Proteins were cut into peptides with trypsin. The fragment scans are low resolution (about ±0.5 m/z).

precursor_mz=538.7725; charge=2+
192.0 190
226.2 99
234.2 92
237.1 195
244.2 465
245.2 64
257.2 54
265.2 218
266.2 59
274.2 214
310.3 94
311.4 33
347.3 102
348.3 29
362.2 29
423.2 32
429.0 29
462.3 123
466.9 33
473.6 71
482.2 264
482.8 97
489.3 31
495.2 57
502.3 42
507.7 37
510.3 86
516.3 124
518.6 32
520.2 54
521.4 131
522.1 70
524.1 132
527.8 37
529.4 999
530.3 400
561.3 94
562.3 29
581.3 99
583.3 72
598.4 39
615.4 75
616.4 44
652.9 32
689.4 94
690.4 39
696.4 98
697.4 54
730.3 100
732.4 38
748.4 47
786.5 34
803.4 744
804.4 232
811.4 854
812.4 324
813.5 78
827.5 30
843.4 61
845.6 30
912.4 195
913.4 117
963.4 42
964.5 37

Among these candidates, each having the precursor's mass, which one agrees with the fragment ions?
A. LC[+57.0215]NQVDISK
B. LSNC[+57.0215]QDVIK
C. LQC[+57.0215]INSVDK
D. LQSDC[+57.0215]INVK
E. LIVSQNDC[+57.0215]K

A fits best. Matched b and y ions stand at 13 for A, 2 for B, 3 for C, 5 for D and 2 for E.

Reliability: 0.99
Matched peaks:
234.2: y2+
347.3: y3+
462.3: y4+
561.3: y5+
689.4: y6+
803.4: y7+
482.2: y8++
274.2: b2+
516.3: b4+
615.4: b5+
730.3: b6+
843.4: b7+
786.5: y7-NH3+
912.4: b8-H2O+
529.4: parent-H2O++
562.3: y5+ M+1
690.4: y6+ M+1
804.4: y7+ M+1